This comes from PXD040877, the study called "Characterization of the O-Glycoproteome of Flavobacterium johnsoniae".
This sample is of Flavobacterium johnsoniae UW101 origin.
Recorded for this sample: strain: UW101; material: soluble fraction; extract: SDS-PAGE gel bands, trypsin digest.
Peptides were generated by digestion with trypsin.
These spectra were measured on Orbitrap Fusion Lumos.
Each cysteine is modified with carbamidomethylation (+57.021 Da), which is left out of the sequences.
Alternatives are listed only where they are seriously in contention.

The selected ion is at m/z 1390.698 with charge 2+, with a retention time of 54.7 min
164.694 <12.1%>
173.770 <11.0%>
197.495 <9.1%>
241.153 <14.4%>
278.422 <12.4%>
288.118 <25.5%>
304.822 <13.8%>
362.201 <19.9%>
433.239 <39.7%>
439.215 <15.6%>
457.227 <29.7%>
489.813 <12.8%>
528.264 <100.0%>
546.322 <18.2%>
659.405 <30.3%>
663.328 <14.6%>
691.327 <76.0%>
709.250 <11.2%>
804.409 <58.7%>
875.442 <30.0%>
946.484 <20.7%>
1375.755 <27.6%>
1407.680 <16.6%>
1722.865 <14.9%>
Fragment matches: 362.201 [y3 +NTK]; 433.239 [y4 +A]; 546.322 [y5 +I]; 659.405 [y6 +L]; 1375.755 [y14]; 241.153 [b2 +(+26.02)-TI]; 457.227 [b4 +SE]; 528.264 [b5 +A]; 691.327 [b6 +Y]; 804.409 [b7 +L]; 875.442 [b8 +A]; 946.484 [b9 +A]; 439.215 [b4-H2O]; 663.328 [a6]; 288.118 [internal-SEA]
Peptide call: (+26.02)-TISEAYLAALACDPTSAFGGVLIANTK
Chance of being right: 40%